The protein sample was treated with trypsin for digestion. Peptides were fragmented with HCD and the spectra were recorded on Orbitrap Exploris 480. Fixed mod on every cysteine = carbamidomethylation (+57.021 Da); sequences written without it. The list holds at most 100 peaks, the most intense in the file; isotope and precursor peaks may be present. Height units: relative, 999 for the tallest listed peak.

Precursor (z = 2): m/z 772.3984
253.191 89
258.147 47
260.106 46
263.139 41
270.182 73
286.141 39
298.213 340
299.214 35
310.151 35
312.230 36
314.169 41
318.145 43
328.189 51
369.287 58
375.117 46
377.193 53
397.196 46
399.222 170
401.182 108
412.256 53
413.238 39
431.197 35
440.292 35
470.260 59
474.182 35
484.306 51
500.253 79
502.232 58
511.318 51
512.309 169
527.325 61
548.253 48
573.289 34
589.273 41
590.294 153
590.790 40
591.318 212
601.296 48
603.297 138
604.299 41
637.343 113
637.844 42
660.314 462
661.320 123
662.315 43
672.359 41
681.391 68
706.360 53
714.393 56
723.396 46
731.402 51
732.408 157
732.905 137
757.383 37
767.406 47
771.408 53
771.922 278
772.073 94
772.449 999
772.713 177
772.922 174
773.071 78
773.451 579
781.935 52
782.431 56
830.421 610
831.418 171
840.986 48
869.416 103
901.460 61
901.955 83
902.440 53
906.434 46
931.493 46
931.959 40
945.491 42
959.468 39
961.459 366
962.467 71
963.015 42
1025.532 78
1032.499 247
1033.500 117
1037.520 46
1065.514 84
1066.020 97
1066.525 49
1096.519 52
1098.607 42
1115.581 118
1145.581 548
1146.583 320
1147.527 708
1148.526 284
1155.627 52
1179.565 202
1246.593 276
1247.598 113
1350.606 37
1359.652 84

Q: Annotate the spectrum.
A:
260.106 → internal AMG
286.141 → internal VDA
298.213 → b3
299.214 → b3 isotope
328.189 → internal LVD
377.193 → y3
399.222 → internal ALVD
512.309 → b5
603.297 → y5
604.299 → y5 isotope
660.314 → y6
661.320 → y6 isotope
714.393 → b7
830.421 → y8
831.418 → y8 isotope
961.459 → y9
962.467 → y9 isotope
1032.499 → y10
1033.500 → y10 isotope
1147.527 → y11
1148.526 → y11 isotope
1246.593 → y12
1247.598 → y12 isotope

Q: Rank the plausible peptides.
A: LALVDAMGLGPEMAR (confidence 99%)
Probable co-eluting peptide: DDSGVFPGYTVPNVYDPM(ox)ISK, 3+, precursor 773.02. Ions: b4 375.117, b5 474.182, y5 591.318, y10 1179.565